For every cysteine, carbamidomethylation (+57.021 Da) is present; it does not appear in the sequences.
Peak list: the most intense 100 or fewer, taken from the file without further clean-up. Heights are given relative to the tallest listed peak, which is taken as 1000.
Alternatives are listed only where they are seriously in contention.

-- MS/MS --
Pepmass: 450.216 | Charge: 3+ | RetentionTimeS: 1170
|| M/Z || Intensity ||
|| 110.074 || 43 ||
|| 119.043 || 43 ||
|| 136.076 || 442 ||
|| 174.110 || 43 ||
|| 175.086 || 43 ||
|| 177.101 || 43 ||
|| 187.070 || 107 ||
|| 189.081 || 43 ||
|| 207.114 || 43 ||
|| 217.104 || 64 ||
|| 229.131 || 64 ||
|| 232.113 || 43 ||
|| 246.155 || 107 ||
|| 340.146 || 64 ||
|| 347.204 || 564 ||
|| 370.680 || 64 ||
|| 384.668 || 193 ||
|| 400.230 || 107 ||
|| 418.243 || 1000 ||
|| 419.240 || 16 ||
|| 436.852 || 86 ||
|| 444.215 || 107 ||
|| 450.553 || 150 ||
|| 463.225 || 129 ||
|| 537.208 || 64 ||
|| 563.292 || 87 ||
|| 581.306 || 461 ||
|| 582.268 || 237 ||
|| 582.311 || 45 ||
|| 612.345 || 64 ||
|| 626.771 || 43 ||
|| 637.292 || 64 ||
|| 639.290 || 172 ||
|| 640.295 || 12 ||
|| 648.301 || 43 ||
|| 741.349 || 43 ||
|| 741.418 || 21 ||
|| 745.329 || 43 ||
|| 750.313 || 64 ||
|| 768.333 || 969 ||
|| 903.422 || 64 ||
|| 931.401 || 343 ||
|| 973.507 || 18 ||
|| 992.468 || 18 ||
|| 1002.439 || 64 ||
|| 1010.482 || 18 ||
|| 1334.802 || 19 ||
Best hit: MAHLEGEYATAR
Confidence in the match: 99%
Residues whose order the peaks leave open: M1-H3, L4-E5, A11-R12
Peak labels:
- 246.16: y2 +AR
- 347.20: y3 +T
- 418.24: y4 +A
- 581.31: y5 +Y
- 340.15: b3 +MAH
- 582.27: b5 +LE
- 639.29: b6 +G
- 768.33: b7 +E
- 384.67: b7(2+)
- 931.40: b8 +Y
- 1002.44: b9 +A
- 229.13: y2-17
- 400.23: y4-18
- 563.29: y5-18
- 992.47: y9-17
- 750.31: b7-18
- 444.22: prec-18(3+)
- 187.07: internal EG
- 110.07: immonium H
- 136.08: immonium Y
- 582.31: y5 M+1
- 640.30: b6 M+1

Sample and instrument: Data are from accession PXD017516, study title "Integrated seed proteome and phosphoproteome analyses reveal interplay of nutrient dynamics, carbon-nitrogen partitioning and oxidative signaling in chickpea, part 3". organism=Cicer arietinum. Phosphoproteome study of chickpea seeds across three sequential developmental phases (nutrient synthesis, accumulation and utilization), spanning the photoheterotrophic developing seed to mature and germinating seeds. TiO2-enriched phosphopeptides from each phase were analysed in triplicate. Protein cleavage by trypsin. MS used: TripleTOF 6600.